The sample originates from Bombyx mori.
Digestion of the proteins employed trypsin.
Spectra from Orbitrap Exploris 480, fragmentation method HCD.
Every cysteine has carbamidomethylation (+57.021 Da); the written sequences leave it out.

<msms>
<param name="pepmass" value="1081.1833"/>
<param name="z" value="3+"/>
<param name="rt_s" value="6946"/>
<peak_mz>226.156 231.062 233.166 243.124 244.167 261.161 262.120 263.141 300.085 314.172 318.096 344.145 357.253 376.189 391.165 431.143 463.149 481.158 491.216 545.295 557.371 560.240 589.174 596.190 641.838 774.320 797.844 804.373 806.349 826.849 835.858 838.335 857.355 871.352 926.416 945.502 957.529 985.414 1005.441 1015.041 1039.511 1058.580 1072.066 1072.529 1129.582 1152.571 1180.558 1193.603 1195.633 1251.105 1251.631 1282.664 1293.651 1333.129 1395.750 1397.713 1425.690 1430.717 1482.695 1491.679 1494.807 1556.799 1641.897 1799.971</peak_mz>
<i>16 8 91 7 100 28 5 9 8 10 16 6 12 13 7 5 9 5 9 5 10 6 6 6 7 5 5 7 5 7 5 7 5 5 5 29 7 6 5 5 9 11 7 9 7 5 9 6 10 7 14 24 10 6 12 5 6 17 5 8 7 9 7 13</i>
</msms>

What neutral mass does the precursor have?
Result 3240.528 Da; calc: (m/z − 1.00728) × 3.

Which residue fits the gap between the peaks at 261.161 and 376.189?
A gap of 115.028 fits aspartate (D), residue mass 115.027.

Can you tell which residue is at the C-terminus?
It is lysine (K).

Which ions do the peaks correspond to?
244.167: y2 +PK; 357.253: y3 +L; 557.371: y5 +SL; 945.502: y9; 1058.580: y10 +I; 1195.633: y11 +H; 1282.664: y12 +S; 641.838: y12++; 1395.750: y13 +I; 1494.807: y14 +V; 1641.897: y15 +F; 1799.971: y17 +GT; 1193.603: y22++; 1251.105: y23++ +D; 261.161: b2 +FI; 376.189: b3 +D; 491.216: b4 +D; 226.156: y2-H2O; 1482.695: y27-NH3++; 560.240: b5-H2O; 838.335: b7-H2O; 233.166: a2; 231.062: int DD; 300.085: int DDS-H2O; 318.096: int DDS; 344.145: int IDD; 481.158: int DDSY

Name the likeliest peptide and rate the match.
FIDDSYDEDNDIGTFVISHIGSEDSLLPK
Confidence in the match: near certain

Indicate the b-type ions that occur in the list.
b2, b3 and b4.